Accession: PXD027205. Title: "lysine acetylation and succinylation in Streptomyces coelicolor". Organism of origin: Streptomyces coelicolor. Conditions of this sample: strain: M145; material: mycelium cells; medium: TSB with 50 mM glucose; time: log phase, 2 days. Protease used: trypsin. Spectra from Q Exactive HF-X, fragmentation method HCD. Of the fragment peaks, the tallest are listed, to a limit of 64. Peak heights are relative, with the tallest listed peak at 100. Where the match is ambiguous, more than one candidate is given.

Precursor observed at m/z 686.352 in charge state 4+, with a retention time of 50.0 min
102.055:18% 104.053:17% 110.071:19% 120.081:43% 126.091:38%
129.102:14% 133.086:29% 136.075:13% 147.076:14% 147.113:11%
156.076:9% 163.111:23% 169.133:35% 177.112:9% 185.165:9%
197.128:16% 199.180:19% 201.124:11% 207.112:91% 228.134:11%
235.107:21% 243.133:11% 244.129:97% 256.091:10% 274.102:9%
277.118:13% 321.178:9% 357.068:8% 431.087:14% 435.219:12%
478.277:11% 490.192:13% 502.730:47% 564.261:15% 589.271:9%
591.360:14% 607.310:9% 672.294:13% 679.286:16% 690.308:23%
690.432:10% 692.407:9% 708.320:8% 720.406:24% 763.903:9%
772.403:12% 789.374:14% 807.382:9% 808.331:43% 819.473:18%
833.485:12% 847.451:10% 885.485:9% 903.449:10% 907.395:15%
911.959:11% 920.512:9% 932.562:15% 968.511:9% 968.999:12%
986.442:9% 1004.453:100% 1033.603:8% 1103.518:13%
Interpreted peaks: 147.113 y1 +K; 321.178 y3 +SS; 435.219 y4 +N; 564.261 y5 +E; 679.286 y6 +D; 808.331 y7 +E; 907.395 y8 +V; 1004.453 y9 +P; 502.730 y9^2; 1103.518 y10 +V; 911.959 y16^2; 968.511 y17^2 +I; 235.107 b2 +SF; 708.320 b7; 807.382 b8 +V; 763.903 b14^2; 129.102 y1-H2O; 986.442 y9-H2O; 903.449 y16-NH3^2; 490.192 b5-H2O; 690.308 b7-H2O; 789.374 b8-H2O; 207.112 a2; 169.133 VP-CO internal; 197.128 VP internal; 201.124 VT internal; 243.133 IE internal; 256.091 GSE-H2O internal; 274.102 GSE internal; 478.277 GLK[+42.0106]H internal; 102.055 immonium E; 110.071 immonium H; 120.081 immonium F; 126.091 immonium K(ac)-NH3
Likeliest peptide: SFGSEVTVIEGLK[+42.0106]HLVPVEDENSSK
Assignment confidence: high
Lower-ranked matches: none
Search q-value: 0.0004
Taxon: Streptomyces coelicolor
Measured neutral mass: 2741.379 Da